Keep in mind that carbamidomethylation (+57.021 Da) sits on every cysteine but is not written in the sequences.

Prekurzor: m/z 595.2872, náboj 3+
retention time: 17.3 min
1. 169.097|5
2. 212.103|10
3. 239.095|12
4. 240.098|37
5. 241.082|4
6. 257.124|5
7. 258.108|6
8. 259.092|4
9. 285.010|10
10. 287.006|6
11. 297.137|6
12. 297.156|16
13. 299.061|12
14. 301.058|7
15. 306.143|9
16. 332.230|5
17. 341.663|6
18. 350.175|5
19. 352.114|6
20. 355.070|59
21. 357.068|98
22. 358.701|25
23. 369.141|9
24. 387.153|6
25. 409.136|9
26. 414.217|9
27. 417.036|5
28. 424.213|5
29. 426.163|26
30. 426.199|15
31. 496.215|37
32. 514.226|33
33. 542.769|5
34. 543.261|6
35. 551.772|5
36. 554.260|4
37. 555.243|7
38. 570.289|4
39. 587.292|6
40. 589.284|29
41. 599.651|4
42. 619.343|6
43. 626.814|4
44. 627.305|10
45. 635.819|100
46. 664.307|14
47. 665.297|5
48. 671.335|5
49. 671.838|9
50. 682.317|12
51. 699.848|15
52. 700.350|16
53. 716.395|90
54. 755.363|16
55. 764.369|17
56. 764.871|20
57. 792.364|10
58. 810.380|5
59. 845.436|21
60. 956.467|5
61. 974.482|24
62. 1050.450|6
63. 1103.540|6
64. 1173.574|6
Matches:
1. QQEGAPAQEEPSAEGKK [0.99]
Modified residues: none
Chemical formula: C73H118N22O30
Matched intensity: 71%
Bond coverage: 11 of 16
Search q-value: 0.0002
From protein: Chaperone protein DnaK (dnaK, Q3ZYV1)
Position in protein: 606-622
Neutral mass: 1782.840 Da
Residues the ladder does not order: S12-E14, G15-K17
Assigned peaks: 332.230 y3 +GKK, 619.343 y6 +SAE, 716.395 y7 +P, 358.701 y7++, 845.436 y8 +E, 974.482 y9 +E, 551.772 y10++ +Q, 1173.574 y11 +A, 587.292 y11++, 635.819 y12++ +P, 671.335 y13++ +A, 699.848 y14++ +G, 764.369 y15++ +E, 257.124 b2 +QQ, 514.226 b5 +EGA, 682.317 b7 +PA, 810.380 b8 +Q, 414.217 y8-H2O++, 956.467 y9-H2O, 542.769 y10-H2O++, 543.261 y10-NH3++, 626.814 y12-H2O++, 627.305 y12-NH3++, 755.363 y15-H2O++, 240.098 b2-NH3, 369.141 b3-NH3, 426.163 b4-NH3, 496.215 b5-H2O, 664.307 b7-H2O, 792.364 b8-H2O, 1050.450 b10-H2O, 589.284 prec-H2O+++, 169.097 internal-AP, 241.082 internal-EE-H2O, 258.108 internal-QE, 259.092 internal-EE, 297.156 internal-PAQ, 387.153 internal-QEE, 426.199 internal-PAQE, 555.243 internal-PAQEE, 570.289 internal-PSAEGK, 700.350 y14++ isotope, 764.871 y15++ isotope

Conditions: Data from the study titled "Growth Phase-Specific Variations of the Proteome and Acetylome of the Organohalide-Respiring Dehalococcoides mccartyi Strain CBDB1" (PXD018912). The analysed material came from Dehalococcoides mccartyi CBDB1. Sample details: strain: CBDB1; material: cells; medium: carbonate-buffered synthetic medium with acetate, hydrogen and 1,2,3-trichlorobenzene. Protease used: trypsin.